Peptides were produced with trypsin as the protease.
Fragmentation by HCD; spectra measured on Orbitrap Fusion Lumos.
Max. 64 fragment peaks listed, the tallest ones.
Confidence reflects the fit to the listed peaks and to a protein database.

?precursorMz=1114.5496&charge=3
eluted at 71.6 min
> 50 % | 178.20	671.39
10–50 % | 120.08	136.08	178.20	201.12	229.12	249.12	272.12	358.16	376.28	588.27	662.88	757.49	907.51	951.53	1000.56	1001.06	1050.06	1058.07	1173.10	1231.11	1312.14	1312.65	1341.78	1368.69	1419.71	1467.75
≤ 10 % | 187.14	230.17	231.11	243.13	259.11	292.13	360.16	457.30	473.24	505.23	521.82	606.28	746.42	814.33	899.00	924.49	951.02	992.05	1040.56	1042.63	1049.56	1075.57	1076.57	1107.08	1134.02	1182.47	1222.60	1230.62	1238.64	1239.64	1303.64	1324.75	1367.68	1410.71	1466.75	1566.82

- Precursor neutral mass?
  Computed: 3340.627 Da. Method: (m/z − 1.00728) × 3.

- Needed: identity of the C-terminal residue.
  That is lysine (K).

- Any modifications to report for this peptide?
  Yes. Mods: a TMT 6/10/11-plex tag on K26.

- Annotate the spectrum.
  376.28 = y1 +K(+229.16); 757.49 = y4 +PQR; 457.30 = y5^2+ +R; 1042.63 = y6 +E; 521.82 = y6^2+; 1341.78 = y9 +GLE; 671.39 = y9^2+; 907.51 = y13^2+; 951.02 = y14^2+ +S; 1000.56 = y15^2+ +V; 1058.07 = y16^2+ +D; 1173.10 = y18^2+ +DD; 1230.62 = y19^2+ +D; 1312.14 = y20^2+ +Y; 1368.69 = y21^2+ +I; 229.12 = b2 +DL; 358.16 = b3 +E; 505.23 = b4 +F; 606.28 = b5 +T; 1324.75 = y9-NH3; 662.88 = y9-NH3^2+; 899.00 = y13-NH3^2+; 992.05 = y15-NH3^2+; 1049.56 = y16-NH3^2+; 1107.08 = y17-NH3^2+; 1303.64 = y20-NH3^2+; 1410.71 = y22-NH3^2+; 588.27 = b5-H2O; 201.12 = a2; 231.11 = int FT-H2O; 243.13 = int LE; 249.12 = int FT; 473.24 = int PFLD; 120.08 = imm F; 136.08 = imm Y; 230.17 = intact tag; 951.53 = y14^2+ iso1; 1001.06 = y15^2+ iso1; 1050.06 = y16-NH3^2+ iso1; 1231.11 = y19^2+ iso1; 1312.65 = y20^2+ iso1

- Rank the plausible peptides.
  DLEFTIYDDDDVSPFLDGLEERPQRK(+229.16) (99%)